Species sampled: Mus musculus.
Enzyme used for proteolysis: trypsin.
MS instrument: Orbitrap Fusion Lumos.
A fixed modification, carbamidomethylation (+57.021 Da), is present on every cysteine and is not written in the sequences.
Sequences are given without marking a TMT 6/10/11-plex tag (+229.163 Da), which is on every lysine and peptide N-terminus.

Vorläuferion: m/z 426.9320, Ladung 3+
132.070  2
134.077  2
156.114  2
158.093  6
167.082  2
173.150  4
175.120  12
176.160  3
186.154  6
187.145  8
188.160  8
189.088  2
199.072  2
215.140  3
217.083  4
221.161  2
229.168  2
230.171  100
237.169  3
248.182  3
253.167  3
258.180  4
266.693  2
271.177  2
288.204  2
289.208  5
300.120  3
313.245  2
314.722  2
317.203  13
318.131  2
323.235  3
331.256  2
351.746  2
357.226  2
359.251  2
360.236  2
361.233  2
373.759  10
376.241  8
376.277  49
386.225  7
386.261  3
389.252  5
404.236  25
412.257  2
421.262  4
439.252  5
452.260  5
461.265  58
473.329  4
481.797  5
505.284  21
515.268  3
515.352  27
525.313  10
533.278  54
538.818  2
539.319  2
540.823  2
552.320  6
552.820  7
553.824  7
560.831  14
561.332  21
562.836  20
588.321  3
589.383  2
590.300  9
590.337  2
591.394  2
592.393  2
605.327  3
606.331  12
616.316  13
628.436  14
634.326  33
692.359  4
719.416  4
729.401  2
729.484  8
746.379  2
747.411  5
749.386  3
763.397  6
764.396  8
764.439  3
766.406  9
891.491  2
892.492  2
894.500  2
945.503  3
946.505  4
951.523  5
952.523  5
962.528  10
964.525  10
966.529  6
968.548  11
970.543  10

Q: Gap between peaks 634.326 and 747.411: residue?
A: It works out to 113.085, which fits leucine or isoleucine (L/I) (residue mass 113.084).

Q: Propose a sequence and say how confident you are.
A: SSETLRK, confident, 99%

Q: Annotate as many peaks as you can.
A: whole tag (230.17); y2-NH3++ (258.18); y2++ (266.69); a1 (289.21); internal SET-H2O (300.12); y3-NH3++ (314.72); b1 (317.20); internal SET (318.13); y3++ (323.24); y1-NH3 (359.25); y4++ (373.76); a2 (376.24); y1 (376.28); b2-H2O (386.23); b2 (404.24); b6++ (452.26); y6++ (481.80); a3 (505.28); b3-H2O (515.27); y2-NH3 (515.35); b3 (533.28); a4 (606.33); b4-H2O (616.32); y3-NH3 (628.44); b4 (634.33); a5 (719.42); b5-H2O (729.40); y4-NH3 (729.48); b5 (747.41)

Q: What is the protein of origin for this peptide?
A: 2',3'-cyclic-nucleotide 3'-phosphodiesterase (Cnp, P16330), residues 197 to 203.